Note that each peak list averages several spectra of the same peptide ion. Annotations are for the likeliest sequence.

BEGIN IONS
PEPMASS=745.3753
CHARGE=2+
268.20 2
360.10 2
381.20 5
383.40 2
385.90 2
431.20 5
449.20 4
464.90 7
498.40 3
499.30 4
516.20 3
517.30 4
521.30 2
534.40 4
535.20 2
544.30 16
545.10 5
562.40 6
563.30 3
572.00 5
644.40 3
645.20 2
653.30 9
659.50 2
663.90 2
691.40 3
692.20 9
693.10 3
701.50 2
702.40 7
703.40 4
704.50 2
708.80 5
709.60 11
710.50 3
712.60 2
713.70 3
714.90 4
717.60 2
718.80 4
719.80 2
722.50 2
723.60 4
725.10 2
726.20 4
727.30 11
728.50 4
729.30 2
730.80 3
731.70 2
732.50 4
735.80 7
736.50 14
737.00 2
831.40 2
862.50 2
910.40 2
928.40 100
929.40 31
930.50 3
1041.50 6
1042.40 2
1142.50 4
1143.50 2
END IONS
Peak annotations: 702.40 y6, 831.40 y7, 928.40 y8, 1041.50 y9, 521.30 y9 2+, 1142.50 y10, 653.30 y11 2+, 709.60 y12 2+, 449.20 b4, 562.40 b5, 910.40 y8-H2O, 431.20 b4-H2O, 544.30 b5-H2O, 534.40 a5, 736.50 p-H2O 2+, 563.30 b5 M+1, 703.40 y6 M+1, 929.40 y8 M+1, 1042.40 y9 M+1, 1143.50 y10 M+1
Top candidate: ALYTLPEGFDAHR
Conf.: high, 99%
Other contenders: nothing close
Chemical formula: C68H100N18O20
Protein match: 2-oxoglutarate dehydrogenase, mitochondrial (kgd1, O74378)
Position in protein: 613-625
Order not shown by the fragments: G8-R13

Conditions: Biological source: Schizosaccharomyces pombe. The spectra were recorded with CID fragmentation. Expect fragment mass errors of up to 0.5 m/z.